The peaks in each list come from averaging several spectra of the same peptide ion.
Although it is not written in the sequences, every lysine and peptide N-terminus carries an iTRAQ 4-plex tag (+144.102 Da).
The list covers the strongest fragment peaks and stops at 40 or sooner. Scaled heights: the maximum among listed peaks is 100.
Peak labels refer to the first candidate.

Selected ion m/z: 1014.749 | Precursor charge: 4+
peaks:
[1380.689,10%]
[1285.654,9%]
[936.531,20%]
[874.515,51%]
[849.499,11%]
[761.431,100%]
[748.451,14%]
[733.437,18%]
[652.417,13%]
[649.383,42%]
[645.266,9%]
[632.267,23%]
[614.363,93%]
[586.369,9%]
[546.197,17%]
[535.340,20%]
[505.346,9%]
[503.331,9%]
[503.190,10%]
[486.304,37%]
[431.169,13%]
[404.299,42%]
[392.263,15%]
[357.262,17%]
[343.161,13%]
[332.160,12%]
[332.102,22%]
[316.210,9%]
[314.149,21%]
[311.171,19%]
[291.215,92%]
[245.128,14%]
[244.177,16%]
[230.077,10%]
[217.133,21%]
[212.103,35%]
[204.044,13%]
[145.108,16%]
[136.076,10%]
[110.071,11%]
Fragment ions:
m/z 145.11: tag ion
m/z 212.10: internal PN
m/z 217.13: internal PF-CO
m/z 230.08: internal ND
m/z 244.18: b1
m/z 245.13: internal PF
m/z 291.22: y1
m/z 311.17: internal PNV
m/z 314.15: internal PFS-H2O
m/z 332.16: internal PFS
m/z 357.26: b2
m/z 404.30: y2
m/z 486.30: b3
m/z 535.34: y3
m/z 586.37: a4
m/z 614.36: b4
m/z 632.27: internal PFSAND
m/z 649.38: y4
m/z 733.44: a5
m/z 748.45: y5
m/z 761.43: b5
m/z 849.50: y6
m/z 874.52: b6
m/z 936.53: y7
m/z 1380.69: y11
Peptide: VIEQFLPFSANDPNVTSENDNTVSNNESTVNMLK (90%)
Chemical formula: C168[13C]6H275N45[15N]2O62S
Calculated monoisotopic mass: 4054.9673 Da
Residues the ladder does not order: P7-V23, S24-E27

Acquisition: The analysed material came from Plasmodium falciparum. Which fragmentation method? HCD.